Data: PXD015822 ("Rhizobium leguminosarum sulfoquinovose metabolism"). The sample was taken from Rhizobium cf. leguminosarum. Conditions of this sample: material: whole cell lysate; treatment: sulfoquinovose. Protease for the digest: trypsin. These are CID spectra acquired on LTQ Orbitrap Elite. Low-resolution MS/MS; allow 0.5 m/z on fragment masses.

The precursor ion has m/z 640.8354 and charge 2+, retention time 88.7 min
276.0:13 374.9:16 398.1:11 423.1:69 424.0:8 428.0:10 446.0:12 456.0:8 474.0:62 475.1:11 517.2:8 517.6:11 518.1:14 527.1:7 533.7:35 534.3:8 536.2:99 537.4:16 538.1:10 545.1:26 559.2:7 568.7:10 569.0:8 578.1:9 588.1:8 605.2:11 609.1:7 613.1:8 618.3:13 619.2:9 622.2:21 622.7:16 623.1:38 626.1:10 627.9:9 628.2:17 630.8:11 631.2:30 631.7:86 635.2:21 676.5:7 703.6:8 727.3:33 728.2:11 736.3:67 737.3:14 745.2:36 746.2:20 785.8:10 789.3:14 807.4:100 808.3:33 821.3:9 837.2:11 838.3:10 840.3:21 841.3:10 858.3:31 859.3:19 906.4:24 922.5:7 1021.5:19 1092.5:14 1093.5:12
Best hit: GMADVATVLFTR - 99%
PTMs: none
Elemental formula: C56H93N15O17S
Error: -2.5 ppm
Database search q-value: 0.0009
Protein match: Transketolase (tkt, A0A7Y2W4B6)
Protein positions: 35-46
Neutral mass: 1279.656 Da
Annotation: 807.4 is y7 | 536.2 is y4 | 631.7 is p-H2O++ | 423.1 is y3 | 736.3 is y6 | 474.0 is b5 | 745.2 is b8 | 808.3 is y7 M+1 | 727.3 is b8-H2O | 858.3 is b9 | 545.1 is b6 | 906.4 is y8 | 840.3 is b9-H2O | 635.2 is y5 | 746.2 is b8 M+1 | 1021.5 is y9 | 859.3 is b9 M+1 | 628.2 is b7-H2O | 374.9 is b4 | 537.4 is y4 M+1 | 1092.5 is y10 | 789.3 is y7-H2O | 737.3 is y6 M+1 | 276.0 is y2 | 618.3 is y5-NH3 | 446.0 is a5 | 1093.5 is y10 M+1 | 728.2 is b8-H2O M+1 | 475.1 is b5 M+1 | 841.3 is b9-H2O M+1 | 517.2 is a6 | 424.0 is y3 M+1 | 456.0 is b5-H2O | 527.1 is b6-H2O